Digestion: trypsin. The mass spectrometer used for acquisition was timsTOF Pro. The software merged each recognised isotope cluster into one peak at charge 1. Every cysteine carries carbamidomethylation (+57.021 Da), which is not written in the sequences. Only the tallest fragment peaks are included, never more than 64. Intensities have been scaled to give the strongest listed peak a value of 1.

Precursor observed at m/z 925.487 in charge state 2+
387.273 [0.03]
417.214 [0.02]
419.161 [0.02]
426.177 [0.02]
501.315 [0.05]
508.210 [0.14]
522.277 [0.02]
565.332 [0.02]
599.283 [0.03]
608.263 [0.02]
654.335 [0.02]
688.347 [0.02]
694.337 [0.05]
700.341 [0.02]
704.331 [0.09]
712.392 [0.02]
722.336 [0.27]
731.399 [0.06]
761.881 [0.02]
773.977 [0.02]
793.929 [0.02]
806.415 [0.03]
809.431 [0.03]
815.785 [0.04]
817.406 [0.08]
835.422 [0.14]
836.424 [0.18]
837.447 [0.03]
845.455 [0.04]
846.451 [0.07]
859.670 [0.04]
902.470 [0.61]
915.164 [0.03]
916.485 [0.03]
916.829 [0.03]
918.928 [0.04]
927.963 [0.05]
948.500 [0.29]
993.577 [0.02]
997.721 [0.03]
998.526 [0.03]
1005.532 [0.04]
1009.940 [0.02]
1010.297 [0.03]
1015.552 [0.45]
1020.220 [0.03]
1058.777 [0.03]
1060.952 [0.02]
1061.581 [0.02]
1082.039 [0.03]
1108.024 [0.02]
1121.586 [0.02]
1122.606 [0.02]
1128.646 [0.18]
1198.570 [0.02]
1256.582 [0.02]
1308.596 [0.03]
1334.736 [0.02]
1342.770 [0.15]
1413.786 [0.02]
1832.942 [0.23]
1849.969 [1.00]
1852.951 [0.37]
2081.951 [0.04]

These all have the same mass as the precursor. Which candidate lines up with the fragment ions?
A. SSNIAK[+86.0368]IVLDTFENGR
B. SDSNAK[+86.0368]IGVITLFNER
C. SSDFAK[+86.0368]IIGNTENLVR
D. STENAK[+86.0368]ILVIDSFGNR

C (SSDFAK[+86.0368]IIGNTENLVR).

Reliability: very likely, 90%
Annotation: 387.273 [y3 +LVR]; 501.315 [y4 +N]; 731.399 [y6 +TE]; 845.455 [y7 +N]; 902.470 [y8 +G]; 1015.552 [y9 +I]; 1128.646 [y10 +I]; 1342.770 [y11 +K[+86.0368]]; 1413.786 [y12 +A]; 508.210 [b5]; 722.336 [b6 +K[+86.0368]]; 835.422 [b7 +I]; 948.500 [b8 +I]; 1005.532 [b9 +G]; 998.526 [y9-NH3]; 419.161 [b4-H2O]; 704.331 [b6-H2O]; 817.406 [b7-H2O]; 694.337 [a6]; 916.485 [p-H2O^2]; 1849.969 [p]